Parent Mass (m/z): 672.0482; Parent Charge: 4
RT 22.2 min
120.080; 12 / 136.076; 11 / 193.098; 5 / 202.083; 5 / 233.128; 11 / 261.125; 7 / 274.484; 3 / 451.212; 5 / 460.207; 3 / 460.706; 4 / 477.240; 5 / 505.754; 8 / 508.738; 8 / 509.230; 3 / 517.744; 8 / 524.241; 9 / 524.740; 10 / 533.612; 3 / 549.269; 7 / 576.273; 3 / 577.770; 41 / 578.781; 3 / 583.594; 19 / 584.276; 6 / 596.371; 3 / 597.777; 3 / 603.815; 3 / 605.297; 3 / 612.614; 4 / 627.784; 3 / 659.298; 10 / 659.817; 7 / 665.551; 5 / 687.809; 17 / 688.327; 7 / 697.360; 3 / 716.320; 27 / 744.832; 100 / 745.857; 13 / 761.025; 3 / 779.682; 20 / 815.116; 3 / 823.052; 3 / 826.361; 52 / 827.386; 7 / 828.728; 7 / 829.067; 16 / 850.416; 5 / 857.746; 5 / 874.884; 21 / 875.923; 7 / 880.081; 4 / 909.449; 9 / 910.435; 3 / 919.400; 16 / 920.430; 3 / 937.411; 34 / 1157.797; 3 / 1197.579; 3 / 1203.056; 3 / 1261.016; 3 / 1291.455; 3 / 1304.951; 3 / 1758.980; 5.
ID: GGSFGGRSSGSPYGGGYGSGGGSGGYGSRR (prob. 90%)
Mods: none
Protein: Heterogeneous nuclear ribonucleoprotein A3 (HNRNPA3, P51991)
Location: 348-377
Species: Homo sapiens
Measured neutral mass: 2684.164 Da
Order not shown by the fragments: G1-S3, G5-G10, G18-R30
Matched peaks:
- 744.832: y17^2+
- 826.361: y18^2+
- 577.770: y13^2+
- 937.411: b11
- 716.320: y16^2+
- 874.884: y19^2+
- 779.682: y26^3+
- 583.594: y19^3+
- 687.809: y15^2+
- 919.400: b11-18
- 120.080: imm. F
- 136.076: imm. Y
- 233.128: int. PY-28
- 659.298: y14^2+
- 508.738: b12-18^2+
- 261.125: int. PY
- 202.083: b3
- 612.614: y20^3+
- 460.207: b11-18^2+
- 509.230: b12-17^2+
- 627.784: b14^2+

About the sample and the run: The sample was sourced from Homo sapiens. Proteolysis: trypsin. Which fragmentation method? HCD.